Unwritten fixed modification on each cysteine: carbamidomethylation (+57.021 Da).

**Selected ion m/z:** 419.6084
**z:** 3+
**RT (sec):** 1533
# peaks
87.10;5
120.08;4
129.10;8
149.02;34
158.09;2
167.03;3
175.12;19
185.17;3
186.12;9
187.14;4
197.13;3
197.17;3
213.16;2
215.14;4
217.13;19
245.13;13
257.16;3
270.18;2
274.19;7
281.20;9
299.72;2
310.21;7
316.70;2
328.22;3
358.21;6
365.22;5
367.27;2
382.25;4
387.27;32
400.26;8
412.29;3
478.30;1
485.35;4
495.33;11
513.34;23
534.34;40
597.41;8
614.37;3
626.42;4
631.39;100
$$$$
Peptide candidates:
1. GKLTLLPFLVR [secure]
PTMs: none; Formula: C61H105N15O13; Calculated monoisotopic mass: 1255.8016 Da; Intensity explained: 82%; Bonds covered: 8 of 10; Organism: Pseudomonas aeruginosa; Stretches of unproven order: G1-K2, L3-T4
Peaks accounted for: imm. F at 120.08 | y1-NH3 at 158.09 | y1 at 175.12 | internal-LV-CO at 185.17 | b2 at 186.12 | internal-LT-CO at 187.14 | internal-LT-H2O at 197.13 | internal-LV at 213.16 | internal-LT at 215.14 | internal-PF-CO at 217.13 | internal-PF at 245.13 | y2-NH3 at 257.16 | y2 at 274.19 | b3-H2O at 281.20 | internal-LTL-H2O at 310.21 | internal-LTL at 328.22 | internal-LPF at 358.21 | b4-H2O at 382.25 | y3 at 387.27 | b4 at 400.26 | a5 at 485.35 | b5-H2O at 495.33 | b5 at 513.34 | y4 at 534.34 | y5-NH3 at 614.37 | b6 at 626.42 | y5 at 631.39

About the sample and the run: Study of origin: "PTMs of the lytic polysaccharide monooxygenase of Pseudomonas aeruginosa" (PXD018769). The specimen is from Pseudomonas aeruginosa. Conditions of this sample: material: purified CbpD protein. The digesting enzyme was trypsin. The measurements were made on Q Exactive.